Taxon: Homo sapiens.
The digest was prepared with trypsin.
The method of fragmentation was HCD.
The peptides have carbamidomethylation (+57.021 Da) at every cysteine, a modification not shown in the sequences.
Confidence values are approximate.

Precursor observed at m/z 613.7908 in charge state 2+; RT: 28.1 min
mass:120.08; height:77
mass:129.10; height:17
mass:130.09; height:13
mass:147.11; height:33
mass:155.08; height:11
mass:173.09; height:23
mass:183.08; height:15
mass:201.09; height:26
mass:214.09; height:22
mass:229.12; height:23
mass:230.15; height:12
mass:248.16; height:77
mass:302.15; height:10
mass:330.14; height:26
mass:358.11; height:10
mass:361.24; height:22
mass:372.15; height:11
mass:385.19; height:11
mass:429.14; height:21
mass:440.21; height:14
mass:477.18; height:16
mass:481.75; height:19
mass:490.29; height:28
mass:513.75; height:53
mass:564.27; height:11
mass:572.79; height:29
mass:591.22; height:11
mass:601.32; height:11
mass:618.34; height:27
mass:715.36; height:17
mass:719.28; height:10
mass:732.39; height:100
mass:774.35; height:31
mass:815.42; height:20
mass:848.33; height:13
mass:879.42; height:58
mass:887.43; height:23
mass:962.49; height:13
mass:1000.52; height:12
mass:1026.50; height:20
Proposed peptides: {"EAFM[+15.9949]NQEITK": "99%"}
PTMs: oxidation on M4
Elemental formula: C52H83N13O19S
Precursor error: +1.8 ppm
Matched intensity: 79%
Precursor neutral mass: 1225.567 Da
Residues whose order the peaks leave open: E1-A2
Annotation:
120.08: immonium F
129.10: y1-H2O
130.09: y1-NH3
147.11: y1
173.09: a2
183.08: b2-H2O
201.09: b2
230.15: y2-H2O
248.16: y2
330.14: b3-H2O
361.24: y3
372.15: int. NQE
440.21: y7++
477.18: b4-H2O
481.75: y8-CH4SO++
490.29: y4
513.75: y8++
591.22: b5-H2O
601.32: y5-NH3
618.34: y5
715.36: y6-NH3
719.28: b6-H2O
732.39: y6
815.42: y7-CH4SO
848.33: b7-H2O
879.42: y7
962.49: y8-CH4SO
1026.50: y8